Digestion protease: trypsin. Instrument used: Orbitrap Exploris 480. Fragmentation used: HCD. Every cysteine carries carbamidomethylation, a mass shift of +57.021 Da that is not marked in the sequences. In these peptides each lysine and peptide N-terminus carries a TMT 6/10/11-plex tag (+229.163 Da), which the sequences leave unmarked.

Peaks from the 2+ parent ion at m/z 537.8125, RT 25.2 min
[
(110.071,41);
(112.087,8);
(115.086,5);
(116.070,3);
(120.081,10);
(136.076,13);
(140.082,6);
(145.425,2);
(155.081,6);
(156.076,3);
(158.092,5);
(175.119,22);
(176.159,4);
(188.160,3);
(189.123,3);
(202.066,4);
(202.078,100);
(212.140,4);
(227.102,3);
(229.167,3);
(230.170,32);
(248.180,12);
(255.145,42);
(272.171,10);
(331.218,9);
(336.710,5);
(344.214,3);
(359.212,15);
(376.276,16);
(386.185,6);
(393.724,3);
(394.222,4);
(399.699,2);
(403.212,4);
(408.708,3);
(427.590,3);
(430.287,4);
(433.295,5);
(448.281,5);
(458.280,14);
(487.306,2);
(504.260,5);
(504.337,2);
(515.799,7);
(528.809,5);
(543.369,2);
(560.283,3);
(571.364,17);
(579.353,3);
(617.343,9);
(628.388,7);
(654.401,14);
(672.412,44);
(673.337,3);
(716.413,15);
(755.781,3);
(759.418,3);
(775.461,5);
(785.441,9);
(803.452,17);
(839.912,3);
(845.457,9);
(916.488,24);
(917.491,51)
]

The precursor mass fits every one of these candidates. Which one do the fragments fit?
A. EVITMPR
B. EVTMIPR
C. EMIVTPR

Option A. Matching the b and y ions to the spectrum gives 11 for A, 7 for B and 5 for C.

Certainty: near certain
Identified fragments:
m/z 175.119: y1
m/z 272.171: y2
m/z 403.212: y3
m/z 504.260: y4
m/z 617.343: y5
m/z 716.413: y6
m/z 359.212: b1
m/z 458.280: b2
m/z 571.364: b3
m/z 672.412: b4
m/z 803.452: b5
m/z 158.092: y1-17
m/z 255.145: y2-17
m/z 386.185: y3-17
m/z 654.401: b4-18
m/z 785.441: b5-18
m/z 331.218: a1
m/z 430.287: a2
m/z 543.369: a3
m/z 775.461: a5
m/z 528.809: precursor-18^2+
m/z 112.087: Imm-R-17
m/z 230.170: tag ion